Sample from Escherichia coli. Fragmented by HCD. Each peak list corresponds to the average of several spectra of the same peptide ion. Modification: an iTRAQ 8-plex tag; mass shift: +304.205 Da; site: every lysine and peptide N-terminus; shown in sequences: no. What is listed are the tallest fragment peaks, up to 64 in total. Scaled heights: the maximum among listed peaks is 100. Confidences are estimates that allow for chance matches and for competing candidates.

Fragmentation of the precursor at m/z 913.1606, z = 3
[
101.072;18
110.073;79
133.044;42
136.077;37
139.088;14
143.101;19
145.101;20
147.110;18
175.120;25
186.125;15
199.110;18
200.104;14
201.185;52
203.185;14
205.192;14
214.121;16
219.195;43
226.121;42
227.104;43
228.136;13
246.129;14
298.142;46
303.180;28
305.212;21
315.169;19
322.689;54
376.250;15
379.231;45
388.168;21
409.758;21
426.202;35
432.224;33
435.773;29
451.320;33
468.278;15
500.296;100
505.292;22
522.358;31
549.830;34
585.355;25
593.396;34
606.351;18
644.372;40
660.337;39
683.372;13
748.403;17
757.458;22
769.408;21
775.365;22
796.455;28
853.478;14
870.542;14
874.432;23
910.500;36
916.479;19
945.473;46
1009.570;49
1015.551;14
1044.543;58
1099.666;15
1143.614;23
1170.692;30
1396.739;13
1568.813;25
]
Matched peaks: 500.30 b6++; 110.07 imm H; 1044.54 y9+; 322.69 b3++; 298.14 int. APE; 945.47 y8+; 379.23 b4++; 227.10 int. PE; 644.37 b3+; 660.34 y5+; 426.20 int. PEAQ; 549.83 b7++; 432.22 y3+; 435.77 b5++; 303.18 y2+; 175.12 y1+; 1568.81 y14+; 585.36 b8++; 874.43 y7+; 1143.61 y10+; 757.46 b4+; 775.37 y6+; 305.21 intact tag; 101.07 imm Q; 199.11 int. PE-CO; 870.54 b5+; 200.10 int. AQ; 228.14 int. QV
Candidates, best first:
#1 TTHILEVAPEAQVVAVDIDEQR, probability 99%
Modifications: only the fixed ones
Elemental formula: C112[13C]7H197N32[15N]O40
Explained intensity: 53%
Source protein: Ribosomal RNA small subunit methyltransferase B (rsmB, P36929)
Taxon: Escherichia coli
Order not fixed by the main ion series: T1-H3, P9-Q12, I18-D19